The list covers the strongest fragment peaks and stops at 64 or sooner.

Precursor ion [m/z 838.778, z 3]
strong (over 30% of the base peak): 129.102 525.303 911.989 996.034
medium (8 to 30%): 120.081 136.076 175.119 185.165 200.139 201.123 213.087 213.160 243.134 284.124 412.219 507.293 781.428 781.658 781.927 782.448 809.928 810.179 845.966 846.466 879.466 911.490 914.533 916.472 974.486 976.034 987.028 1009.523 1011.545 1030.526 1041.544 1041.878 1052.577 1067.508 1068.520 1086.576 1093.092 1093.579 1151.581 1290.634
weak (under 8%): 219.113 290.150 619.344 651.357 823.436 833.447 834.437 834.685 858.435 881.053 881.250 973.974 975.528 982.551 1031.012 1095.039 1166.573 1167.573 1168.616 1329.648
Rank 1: LVLELDGEEIISC[Propionamide]DPVVGHLHR (tentative)
Peaks accounted for: 185.17 a2; 914.53 y8; 213.16 b2; 175.12 y1; 1011.55 y9-H2O; 916.47 y16²⁺; 1093.58 b10-H2O; 1030.53 y18²⁺; 1290.63 y11; 1151.58 y20²⁺; 619.34 y5; 823.44 y14²⁺; 1095.04 y19²⁺; 973.97 y17²⁺

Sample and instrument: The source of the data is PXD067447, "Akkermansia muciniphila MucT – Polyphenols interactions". The sample analysed here came from Akkermansia muciniphila ATCC BAA-835. Sample details: strain: MucT (ATCC BAA-835); material: cells; medium: basal medium; treatment: vehicle control; time: 21 h. Digestion of the proteins employed trypsin. MS instrument: Orbitrap Exploris 480 | fragmentation: HCD.